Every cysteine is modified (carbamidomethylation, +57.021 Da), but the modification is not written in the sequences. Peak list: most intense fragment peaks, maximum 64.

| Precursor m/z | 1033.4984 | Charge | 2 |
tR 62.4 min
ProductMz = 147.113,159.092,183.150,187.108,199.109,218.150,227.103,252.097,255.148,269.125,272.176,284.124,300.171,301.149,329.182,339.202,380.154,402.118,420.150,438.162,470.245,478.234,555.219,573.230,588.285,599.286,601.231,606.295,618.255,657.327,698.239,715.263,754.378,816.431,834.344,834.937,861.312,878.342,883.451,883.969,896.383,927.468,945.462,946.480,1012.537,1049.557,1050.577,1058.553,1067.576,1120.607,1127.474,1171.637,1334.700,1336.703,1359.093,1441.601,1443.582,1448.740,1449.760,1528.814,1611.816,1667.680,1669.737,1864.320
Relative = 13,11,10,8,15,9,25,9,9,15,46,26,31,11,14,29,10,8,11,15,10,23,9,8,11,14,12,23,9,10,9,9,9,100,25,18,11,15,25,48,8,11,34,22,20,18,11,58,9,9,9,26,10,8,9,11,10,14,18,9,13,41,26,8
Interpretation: NGPEGYNYILEPIQMEAK
Estimated confidence: 0.99
PTMs: none
Elemental formula: C92H140N22O30S
Calculated mass: 2064.9826 Da
Error: -0.2 ppm
Explained intensity: 50%
Bond coverage: 12 of 17
Precursor neutral mass: 2064.982 Da
Order taken from the database: N1-P3, E4-G5, P12-I13, M15-E16
Peak annotations: {"y1": 147.113, "int. PE-CO": 199.109, "y2": 218.150, "int. PE": 227.103, "b3-NH3": 252.097, "b3": 269.125, "int. GPE": 284.124, "y3-H2O": 329.182, "int. PIQ": 339.202, "b4-H2O": 380.154, "b5-NH3": 438.162, "int. PIQM": 470.245, "y4": 478.234, "y5-H2O": 588.285, "int. PIQME": 599.286, "b6-NH3": 601.231, "y5": 606.295, "b6": 618.255, "b7-NH3": 715.263, "y7": 816.431, "b8-NH3": 878.342, "y8-H2O": 927.468, "y8": 945.462, "y9": 1058.553, "y10": 1171.637, "y11": 1334.700, "y12": 1448.740, "y13": 1611.816}

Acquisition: Protease: trypsin. The spectra were recorded with HCD fragmentation.